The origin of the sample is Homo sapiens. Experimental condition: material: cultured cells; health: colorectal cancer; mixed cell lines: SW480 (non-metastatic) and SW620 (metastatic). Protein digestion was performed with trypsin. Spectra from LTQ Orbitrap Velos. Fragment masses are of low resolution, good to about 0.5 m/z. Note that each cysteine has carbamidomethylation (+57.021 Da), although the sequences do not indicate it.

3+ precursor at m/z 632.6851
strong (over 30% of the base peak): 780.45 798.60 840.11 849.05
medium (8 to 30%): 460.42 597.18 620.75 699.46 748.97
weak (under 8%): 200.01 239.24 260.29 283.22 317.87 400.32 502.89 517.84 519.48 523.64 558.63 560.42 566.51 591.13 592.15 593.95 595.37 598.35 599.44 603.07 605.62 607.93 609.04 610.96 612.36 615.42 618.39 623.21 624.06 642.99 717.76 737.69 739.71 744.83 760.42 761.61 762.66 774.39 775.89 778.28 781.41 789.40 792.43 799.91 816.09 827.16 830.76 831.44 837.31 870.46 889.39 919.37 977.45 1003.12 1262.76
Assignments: 200.01 -> b2 | 260.29 -> y4^2 | 400.32 -> b4 | 460.42 -> y8^2 | 595.37 -> b6-NH3 | 612.36 -> b6 | 699.46 -> y12^2 | 748.97 -> y13^2 | 789.40 -> y14-H2O^2 | 798.60 -> y14^2 | 840.11 -> y15-H2O^2 | 849.05 -> y15^2 | 919.37 -> y8
Leading candidate: AKTVVLHIDGLDDTSRR
Assignment confidence: 99%
Modified residues: none
Elemental formula: C80H138N26O27
Matched intensity: 58%
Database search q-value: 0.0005
Protein: Armadillo repeat-containing protein 1 (ARMC1, Q9NVT9)
Residues: 142-158
Neutral mass: 1895.033 Da
Order not fixed by the main ion series: A1-K2, H7-D9, G10-D13, T14-R17